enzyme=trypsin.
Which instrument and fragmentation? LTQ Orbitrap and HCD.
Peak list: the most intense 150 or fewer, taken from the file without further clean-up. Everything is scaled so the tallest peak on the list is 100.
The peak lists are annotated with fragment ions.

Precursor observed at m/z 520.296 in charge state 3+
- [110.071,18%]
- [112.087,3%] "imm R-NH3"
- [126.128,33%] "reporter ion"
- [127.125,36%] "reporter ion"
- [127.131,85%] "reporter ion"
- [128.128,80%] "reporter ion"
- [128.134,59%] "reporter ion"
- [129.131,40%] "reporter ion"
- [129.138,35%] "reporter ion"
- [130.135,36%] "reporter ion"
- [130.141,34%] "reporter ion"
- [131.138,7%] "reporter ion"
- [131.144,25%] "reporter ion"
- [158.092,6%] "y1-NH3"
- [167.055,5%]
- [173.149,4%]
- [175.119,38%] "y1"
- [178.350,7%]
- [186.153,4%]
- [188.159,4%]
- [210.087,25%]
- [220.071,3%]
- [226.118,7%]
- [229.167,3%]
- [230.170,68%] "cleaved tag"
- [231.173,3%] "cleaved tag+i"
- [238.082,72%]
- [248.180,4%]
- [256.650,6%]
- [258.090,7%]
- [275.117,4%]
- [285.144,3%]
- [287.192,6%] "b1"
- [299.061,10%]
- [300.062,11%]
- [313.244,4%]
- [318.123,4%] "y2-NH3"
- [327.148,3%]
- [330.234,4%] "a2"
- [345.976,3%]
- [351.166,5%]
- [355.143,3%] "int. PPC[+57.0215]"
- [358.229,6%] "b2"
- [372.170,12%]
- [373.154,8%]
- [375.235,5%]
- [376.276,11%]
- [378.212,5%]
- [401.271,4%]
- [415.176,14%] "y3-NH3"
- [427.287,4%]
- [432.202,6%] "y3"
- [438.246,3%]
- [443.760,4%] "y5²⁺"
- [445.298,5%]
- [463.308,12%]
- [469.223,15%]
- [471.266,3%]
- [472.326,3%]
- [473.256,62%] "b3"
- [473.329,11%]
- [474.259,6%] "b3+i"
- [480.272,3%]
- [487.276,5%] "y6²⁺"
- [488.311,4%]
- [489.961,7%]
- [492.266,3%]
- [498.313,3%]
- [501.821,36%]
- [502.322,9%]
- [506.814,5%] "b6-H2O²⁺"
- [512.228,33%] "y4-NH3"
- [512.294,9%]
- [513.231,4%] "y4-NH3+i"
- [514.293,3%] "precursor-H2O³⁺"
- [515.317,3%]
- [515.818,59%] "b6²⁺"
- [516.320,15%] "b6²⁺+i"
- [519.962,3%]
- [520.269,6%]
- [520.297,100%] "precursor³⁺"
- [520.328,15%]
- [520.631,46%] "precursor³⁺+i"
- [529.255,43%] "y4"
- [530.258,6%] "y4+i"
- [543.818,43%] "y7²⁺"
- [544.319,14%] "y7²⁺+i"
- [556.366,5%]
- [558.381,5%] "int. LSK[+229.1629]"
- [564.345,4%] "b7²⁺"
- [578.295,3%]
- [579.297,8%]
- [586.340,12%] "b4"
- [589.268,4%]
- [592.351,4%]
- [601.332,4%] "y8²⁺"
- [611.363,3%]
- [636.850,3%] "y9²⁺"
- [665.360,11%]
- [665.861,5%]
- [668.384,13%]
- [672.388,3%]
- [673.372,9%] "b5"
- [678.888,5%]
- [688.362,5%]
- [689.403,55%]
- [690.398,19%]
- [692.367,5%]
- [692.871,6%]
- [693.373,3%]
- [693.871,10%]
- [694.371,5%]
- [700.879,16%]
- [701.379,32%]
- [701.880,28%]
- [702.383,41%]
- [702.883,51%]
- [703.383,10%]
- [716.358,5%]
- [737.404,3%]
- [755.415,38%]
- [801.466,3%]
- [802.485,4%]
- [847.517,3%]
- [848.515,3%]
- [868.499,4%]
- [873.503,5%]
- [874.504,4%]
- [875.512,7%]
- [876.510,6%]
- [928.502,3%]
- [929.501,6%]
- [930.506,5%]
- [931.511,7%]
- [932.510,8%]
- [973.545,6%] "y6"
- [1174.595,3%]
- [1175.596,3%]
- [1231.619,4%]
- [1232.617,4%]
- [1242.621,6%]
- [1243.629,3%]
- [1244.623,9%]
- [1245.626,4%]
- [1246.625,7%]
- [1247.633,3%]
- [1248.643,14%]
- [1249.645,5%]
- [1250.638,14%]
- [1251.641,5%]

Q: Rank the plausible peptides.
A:
#1 [+229.1629]-GADLSK[+229.1629]PPC[+57.0215]R (prob. 99%)